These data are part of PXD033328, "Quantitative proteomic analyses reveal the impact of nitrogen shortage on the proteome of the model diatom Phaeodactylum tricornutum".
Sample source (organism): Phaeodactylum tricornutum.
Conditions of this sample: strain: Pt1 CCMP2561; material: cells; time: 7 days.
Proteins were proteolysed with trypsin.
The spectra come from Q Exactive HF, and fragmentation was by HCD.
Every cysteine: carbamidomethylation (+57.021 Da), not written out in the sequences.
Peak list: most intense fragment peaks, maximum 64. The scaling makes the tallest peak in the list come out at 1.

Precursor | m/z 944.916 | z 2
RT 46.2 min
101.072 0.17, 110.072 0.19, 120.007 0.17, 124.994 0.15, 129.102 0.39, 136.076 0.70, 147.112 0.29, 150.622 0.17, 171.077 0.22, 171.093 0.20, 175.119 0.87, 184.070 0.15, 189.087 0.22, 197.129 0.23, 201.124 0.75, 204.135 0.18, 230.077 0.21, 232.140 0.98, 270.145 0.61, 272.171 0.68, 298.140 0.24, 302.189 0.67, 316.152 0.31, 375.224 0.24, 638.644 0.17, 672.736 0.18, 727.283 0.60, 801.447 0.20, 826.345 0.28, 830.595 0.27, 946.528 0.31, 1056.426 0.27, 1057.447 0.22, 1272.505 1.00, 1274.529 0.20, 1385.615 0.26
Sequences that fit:
* STVESLSETEVGCYDGR, high
Calculated monoisotopic mass: 1887.8156 Da | Bonds covered: 8 of 16 | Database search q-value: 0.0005 | Observed mass: 1887.817 Da | Order not fixed by the main ion series: S1-T2, V3-S5, S7-E8, T9-E10, G12-D15
Matched peaks:
- y1, 175.119
- y2, 232.140
- y6, 727.283
- y7, 826.345
- y9, 1056.426
- y11, 1272.505
- y12, 1385.615
- b2, 189.087
- b2-H2O, 171.077
- b3-H2O, 270.145
- int TV, 201.124
- int VES-H2O, 298.140
- int VES, 316.152
- imm. Y, 136.076